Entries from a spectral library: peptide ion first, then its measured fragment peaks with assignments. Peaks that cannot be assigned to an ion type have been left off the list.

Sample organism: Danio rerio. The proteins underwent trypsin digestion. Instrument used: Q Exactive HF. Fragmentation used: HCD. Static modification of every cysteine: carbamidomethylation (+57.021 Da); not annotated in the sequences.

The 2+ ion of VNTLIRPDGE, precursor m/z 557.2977
214.117; 58 = b2
297.158; 28 = b3-H2O
573.265; 44 = y5
686.349; 99 = y6
799.431; 49 = y7
900.482; 100 = y8
1014.518; 30 = y9
Probability correct: 0.99